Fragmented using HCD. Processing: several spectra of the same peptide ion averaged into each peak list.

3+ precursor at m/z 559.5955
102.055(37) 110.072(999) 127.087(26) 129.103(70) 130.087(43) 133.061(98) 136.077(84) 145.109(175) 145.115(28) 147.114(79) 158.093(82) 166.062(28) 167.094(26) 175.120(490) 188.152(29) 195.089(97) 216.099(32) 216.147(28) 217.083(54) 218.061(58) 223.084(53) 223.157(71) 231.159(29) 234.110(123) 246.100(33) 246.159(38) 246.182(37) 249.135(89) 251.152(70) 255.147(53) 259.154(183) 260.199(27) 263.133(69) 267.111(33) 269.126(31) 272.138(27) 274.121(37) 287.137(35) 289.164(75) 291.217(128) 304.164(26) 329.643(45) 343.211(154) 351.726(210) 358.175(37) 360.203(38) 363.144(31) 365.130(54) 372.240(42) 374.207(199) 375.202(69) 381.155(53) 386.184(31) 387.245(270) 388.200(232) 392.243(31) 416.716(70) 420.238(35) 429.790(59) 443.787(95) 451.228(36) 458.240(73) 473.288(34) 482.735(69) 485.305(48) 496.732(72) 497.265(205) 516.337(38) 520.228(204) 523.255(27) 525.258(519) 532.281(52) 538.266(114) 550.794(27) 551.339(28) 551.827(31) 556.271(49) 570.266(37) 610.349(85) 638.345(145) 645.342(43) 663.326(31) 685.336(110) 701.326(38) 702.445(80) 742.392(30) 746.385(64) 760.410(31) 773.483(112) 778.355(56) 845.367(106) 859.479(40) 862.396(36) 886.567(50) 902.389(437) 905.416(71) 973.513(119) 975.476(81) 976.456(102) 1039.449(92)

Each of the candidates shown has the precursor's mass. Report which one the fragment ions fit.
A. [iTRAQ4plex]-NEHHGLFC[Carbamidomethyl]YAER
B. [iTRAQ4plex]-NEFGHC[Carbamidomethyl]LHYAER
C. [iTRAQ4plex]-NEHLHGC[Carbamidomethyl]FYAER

(C)

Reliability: very strong
What each peak is:
  110.072 immonium H
  525.258 b3
  175.120 y1
  902.389 y7
  388.200 b2
  497.265 a3
  520.228 y8^2+
  259.154 b1
  145.109 whole tag
  638.345 b4
  538.266 y4
  685.336 y5
  845.367 y6
  195.089 int HG
  1039.449 y8
  610.349 a4
  136.077 immonium Y
  158.093 y1-NH3
  496.732 b7^2+
  223.157 int HL-CO
  251.152 int HL
  416.716 b6^2+
  263.133 b3^2+
  375.202 y3
  218.061 int GC[Carbamidomethyl]
  365.130 int GC[Carbamidomethyl]F
  360.203 a2
  570.266 b8^2+
  102.055 immonium E
  358.175 y3-NH3
  287.137 y2-NH3
  267.111 int EH
  231.159 a1
  167.094 int HG-CO
  304.164 y2